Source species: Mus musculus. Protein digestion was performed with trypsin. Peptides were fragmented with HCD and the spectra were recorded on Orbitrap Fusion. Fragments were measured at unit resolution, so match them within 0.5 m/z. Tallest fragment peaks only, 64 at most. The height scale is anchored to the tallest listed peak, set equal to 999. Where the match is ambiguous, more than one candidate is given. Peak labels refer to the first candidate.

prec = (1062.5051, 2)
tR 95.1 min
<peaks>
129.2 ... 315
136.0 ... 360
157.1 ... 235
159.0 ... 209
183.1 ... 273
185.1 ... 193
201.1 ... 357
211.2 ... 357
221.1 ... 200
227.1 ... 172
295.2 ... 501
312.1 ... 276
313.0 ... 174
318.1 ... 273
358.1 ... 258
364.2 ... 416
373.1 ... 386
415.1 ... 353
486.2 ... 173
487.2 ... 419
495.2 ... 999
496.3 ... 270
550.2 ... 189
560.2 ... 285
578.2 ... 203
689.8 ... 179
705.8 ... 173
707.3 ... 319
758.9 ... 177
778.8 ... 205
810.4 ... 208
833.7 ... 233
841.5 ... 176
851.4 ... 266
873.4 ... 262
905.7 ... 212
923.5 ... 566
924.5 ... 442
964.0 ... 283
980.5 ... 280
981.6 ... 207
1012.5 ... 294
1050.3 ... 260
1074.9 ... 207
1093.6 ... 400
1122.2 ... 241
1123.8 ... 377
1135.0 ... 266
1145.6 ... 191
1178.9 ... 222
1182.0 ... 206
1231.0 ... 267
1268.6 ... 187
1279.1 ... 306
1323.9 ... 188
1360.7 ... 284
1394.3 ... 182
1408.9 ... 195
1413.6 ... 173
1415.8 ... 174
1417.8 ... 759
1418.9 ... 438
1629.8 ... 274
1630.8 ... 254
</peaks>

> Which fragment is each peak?
- y2 +YL, 295.2
- y4 +PC, 495.2
- y7 +KDL, 851.4
- y8 +E, 980.5
- y9 +I, 1093.6
- y12 +PQV, 1417.8
- b2 +YG, 221.1
- b3 +P, 318.1
- b5 +ME, 578.2
- b6 +E, 707.3
- b13++, 758.9
- b14 +L, 1629.8
- b5-H2O, 560.2
- a5, 550.2
- y4 iso1, 496.3
- y8 iso1, 981.6
- y12 iso1, 1418.9
- b14 iso1, 1630.8

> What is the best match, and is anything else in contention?
YGPMEEPQVIEKDLPCYL [almost certain]

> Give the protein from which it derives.
Phospholipid hydroperoxide glutathione peroxidase GPX4 (Gpx4, O70325), residues 180 to 197.

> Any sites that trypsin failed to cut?
Total missed: 1 (after K12).

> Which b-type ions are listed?
b2, b3, b5, b6, b13 and b14.